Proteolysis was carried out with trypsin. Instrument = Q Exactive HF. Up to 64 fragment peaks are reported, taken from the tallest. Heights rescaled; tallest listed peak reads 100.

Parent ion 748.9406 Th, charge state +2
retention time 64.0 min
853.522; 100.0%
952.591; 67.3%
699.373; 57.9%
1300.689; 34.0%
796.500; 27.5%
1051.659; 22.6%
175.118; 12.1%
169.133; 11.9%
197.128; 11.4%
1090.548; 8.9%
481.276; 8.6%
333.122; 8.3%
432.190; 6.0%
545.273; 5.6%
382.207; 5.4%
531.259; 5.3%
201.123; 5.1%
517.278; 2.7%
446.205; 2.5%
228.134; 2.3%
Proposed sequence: IGGAM[+15.9949]VVGPLLQGLR [probable]
Modified residues: oxidation on M5
Formula: C66H117N19O18S
Monoisotopic mass: 1495.8545 Da
Precursor mass error: +8.1 ppm
Matched intensity: 65%
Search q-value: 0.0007
Residues the ladder does not order: I1-G3, A4-M5, P9-L14
Explained peaks: y1 175.118 | b3 228.134 | int. GGAM[+15.9949] 333.122 | b5-64 382.207 | b5 446.205 | b6-64 481.276 | a6 517.278 | b6 545.273 | y7 796.500 | y8 853.522 | y9 952.591 | y10 1051.659